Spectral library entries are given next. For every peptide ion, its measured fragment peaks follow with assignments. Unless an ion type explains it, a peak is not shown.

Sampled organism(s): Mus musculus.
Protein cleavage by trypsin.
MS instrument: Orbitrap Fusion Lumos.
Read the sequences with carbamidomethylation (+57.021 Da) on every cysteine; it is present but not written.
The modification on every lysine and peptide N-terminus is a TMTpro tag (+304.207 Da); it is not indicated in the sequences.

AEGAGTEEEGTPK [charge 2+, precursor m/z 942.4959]
305.214:234 "whole tag"
348.256:110 "a1"
376.251:294 "b1"
451.319:193 "y1"
477.298:71 "a2"
505.293:304 "b2"
548.371:999 "y2"
562.314:208 "b3"
605.355:90 "a4"
633.351:209 "b4"
690.373:135 "b5"
706.440:131 "y4"
791.418:43 "b6"
835.482:38 "y5"
836.485:38 "y5 13C"
920.462:184 "b7"
1021.510:40 "a8"
1049.505:199 "b8"
1178.547:154 "b9"
1235.568:133 "b10"
1336.612:150 "b11"
Estimated confidence: very strong, 99%